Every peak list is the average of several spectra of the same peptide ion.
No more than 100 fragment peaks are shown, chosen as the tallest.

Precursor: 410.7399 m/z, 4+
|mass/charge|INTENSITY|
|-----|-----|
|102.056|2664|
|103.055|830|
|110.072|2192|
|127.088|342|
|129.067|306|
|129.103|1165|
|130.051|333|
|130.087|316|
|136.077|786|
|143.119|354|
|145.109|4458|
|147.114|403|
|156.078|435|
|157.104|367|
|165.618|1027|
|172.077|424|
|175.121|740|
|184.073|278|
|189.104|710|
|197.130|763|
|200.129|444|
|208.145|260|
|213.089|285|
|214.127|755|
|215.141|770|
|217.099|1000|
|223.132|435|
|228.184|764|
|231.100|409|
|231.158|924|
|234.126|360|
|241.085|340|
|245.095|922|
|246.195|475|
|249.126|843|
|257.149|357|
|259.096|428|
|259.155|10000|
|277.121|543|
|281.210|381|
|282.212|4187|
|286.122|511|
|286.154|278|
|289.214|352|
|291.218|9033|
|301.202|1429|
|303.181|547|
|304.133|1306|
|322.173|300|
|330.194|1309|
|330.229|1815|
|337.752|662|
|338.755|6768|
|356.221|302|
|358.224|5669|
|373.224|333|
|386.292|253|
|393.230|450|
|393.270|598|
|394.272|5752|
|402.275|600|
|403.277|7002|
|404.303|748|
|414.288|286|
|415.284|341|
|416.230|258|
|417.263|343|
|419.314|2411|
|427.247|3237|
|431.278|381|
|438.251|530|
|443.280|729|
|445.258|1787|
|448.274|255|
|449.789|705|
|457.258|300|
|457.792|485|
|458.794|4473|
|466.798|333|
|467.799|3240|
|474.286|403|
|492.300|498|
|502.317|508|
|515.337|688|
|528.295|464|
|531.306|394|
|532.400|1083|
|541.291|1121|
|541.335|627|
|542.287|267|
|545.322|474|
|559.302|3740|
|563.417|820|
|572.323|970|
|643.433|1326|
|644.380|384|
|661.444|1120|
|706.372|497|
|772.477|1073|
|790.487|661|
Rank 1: (itraq4)-NVSNFEEIK(itraq4)K(itraq4) (very strong)
Chemical formula: C65[13C]9H122N17[15N]3O21; Calculated mass: 1638.9306 Da; Backbone bonds with an ion: 9 of 9
Identified fragments: 102.056 (imm. E); 145.109 (cleaved tag); 231.100 (internal EE-CO); 231.158 (a1); 241.085 (internal EE-H2O); 249.126 (internal FE-CO); 259.096 (internal EE); 259.155 (b1); 277.121 (internal FE); 282.212 (y2++); 291.218 (y1); 330.229 (a2); 338.755 (y3++); 358.224 (b2); 386.292 (internal IK(itraq4)); 394.272 (y4-H2O++); 403.277 (y4++); 417.263 (a3); 427.247 (b3-H2O); 445.258 (b3); 458.794 (y5-H2O++); 467.799 (y5++); 515.337 (internal EIK(itraq4)); 531.306 (a4); 541.291 (b4-H2O); 541.335 (y6++); 542.287 (b4-H2O iso1); 559.302 (b4); 563.417 (y2); 644.380 (internal EEIK(itraq4)); 706.372 (b5)

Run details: This one is from Plasmodium falciparum. Fragmentation by HCD.